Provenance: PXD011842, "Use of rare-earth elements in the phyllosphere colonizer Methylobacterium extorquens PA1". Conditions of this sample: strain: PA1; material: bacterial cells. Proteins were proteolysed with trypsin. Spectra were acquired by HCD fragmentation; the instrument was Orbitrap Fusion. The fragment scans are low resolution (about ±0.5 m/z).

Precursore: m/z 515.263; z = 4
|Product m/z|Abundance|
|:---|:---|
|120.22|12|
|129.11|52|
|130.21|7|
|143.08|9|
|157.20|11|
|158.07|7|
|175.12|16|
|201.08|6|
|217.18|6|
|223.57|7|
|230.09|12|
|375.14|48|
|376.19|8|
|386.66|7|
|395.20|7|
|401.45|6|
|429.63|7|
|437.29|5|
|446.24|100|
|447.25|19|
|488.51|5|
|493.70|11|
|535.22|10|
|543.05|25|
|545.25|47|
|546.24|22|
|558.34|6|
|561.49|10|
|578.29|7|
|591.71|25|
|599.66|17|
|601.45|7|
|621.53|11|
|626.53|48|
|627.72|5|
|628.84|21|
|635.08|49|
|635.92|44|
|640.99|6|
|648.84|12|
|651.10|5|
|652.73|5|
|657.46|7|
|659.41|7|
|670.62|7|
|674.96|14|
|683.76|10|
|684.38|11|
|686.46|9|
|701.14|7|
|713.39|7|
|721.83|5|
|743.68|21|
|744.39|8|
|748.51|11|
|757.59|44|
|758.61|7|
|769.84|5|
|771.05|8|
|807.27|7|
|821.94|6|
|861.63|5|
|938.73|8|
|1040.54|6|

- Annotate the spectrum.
  y1 +R 175.12
y3 +AE 375.14
y4 +A 446.24
y4^2 223.57
y5 +V 545.25
b2 +TK 230.09
b8^2 535.22
b9^2 +L 591.71
b10^2 +S 635.08
b11^2 +P 683.76
b12^2 +F 757.59
b16^3 628.84
b10-18^2 626.53
b11-18^2 674.96
b12-18^2 748.51
y3+i 376.19
y4+i 447.25
y5+i 546.24

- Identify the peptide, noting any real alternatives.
  TKEYEDRFLSPFVAAER
Confidence: 0.99
Close rivals: -

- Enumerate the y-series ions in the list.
  y1, y3, y4 and y5.

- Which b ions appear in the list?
  b2, b8, b9, b10, b11, b12 and b16.

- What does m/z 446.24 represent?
  m/z 446.24 is assigned as y4, that is, the last 4 residues (AAER), charge 1+.